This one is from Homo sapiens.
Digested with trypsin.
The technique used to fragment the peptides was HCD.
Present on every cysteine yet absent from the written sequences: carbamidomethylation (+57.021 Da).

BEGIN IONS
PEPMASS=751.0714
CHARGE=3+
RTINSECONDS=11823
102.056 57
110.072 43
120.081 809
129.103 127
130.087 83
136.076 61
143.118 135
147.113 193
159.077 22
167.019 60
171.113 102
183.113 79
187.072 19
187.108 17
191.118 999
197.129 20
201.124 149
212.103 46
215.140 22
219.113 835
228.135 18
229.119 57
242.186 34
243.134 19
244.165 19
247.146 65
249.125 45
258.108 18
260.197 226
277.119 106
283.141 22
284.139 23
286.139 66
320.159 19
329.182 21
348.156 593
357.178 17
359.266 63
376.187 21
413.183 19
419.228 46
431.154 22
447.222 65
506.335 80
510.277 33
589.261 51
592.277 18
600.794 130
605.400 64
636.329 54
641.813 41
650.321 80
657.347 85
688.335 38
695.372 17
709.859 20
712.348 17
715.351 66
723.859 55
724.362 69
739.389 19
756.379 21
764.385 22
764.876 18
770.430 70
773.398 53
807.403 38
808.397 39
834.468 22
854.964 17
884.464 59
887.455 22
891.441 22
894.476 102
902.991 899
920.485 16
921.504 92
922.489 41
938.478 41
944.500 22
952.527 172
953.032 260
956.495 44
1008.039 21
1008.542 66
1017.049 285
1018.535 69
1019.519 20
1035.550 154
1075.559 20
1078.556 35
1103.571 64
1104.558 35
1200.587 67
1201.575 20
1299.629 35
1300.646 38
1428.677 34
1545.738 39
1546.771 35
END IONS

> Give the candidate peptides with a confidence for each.
  AFEVPARANFLNSNDVFVLK [0.99]

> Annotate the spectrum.
y1 at 147.11, y2 at 260.20, y3 at 359.27, y4 at 506.34, y5 at 605.40, y7 at 834.47, y8 at 921.50, y9 at 1035.55, y16++ at 902.99, y17++ at 952.53, y18++ at 1017.05, b2 at 219.11, b3 at 348.16, b4 at 447.22, b9 at 956.50, b10 at 1103.57, y1-H2O at 129.10, y1-NH3 at 130.09, y2-H2O at 242.19, y16-NH3++ at 894.48, y18-H2O++ at 1008.04, y18-NH3++ at 1008.54, b9-H2O at 938.48, a2 at 191.12, a3 at 320.16, a4 at 419.23, VP internal at 197.13, EV-CO internal at 201.12, LN internal at 228.14, EV internal at 229.12, VF internal at 247.15, FE-CO internal at 249.13, FE internal at 277.12, FEV internal at 376.19, NSND internal at 431.15, PARAN internal at 510.28, PARANF internal at 657.35, immonium E at 102.06, immonium F at 120.08, y17++ M+1 at 953.03

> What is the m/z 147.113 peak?
m/z 147.113 is assigned as y1, that is, the last residue (K), charge 1+.

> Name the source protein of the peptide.
Villin-1 (VIL1, P09327), residues 530 to 549.

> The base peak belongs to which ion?
m/z 191.118 is due to a2, that is, the first 2 residues (AF), charge 1+, minus CO.

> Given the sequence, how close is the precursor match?
Theoretical m/z = 751.0672, thus error = +5.6 ppm.